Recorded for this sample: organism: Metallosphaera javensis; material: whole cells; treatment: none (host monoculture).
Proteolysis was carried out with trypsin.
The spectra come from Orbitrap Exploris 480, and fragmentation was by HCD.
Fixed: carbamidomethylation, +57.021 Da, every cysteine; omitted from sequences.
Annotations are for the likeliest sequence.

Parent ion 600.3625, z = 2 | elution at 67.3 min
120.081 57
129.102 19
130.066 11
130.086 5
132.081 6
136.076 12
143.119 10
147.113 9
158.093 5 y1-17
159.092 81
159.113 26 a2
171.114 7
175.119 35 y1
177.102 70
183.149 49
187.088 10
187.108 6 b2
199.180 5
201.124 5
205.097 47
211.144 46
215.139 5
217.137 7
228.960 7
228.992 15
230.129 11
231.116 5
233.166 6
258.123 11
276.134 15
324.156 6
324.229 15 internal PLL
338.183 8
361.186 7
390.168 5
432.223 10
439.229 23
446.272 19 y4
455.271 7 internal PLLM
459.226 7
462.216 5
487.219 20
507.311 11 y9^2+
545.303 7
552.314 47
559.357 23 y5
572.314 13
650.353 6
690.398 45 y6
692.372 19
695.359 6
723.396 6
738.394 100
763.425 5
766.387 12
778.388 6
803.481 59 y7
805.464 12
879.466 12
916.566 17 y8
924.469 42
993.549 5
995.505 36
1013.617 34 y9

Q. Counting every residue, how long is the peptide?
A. Length: 11 residues.

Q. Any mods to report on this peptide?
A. None.

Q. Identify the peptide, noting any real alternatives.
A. SVPLLMIGTLR (prob. 0.99)

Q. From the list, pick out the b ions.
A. b2.

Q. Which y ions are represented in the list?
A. y1, y4, y5, y6, y7, y8 and y9.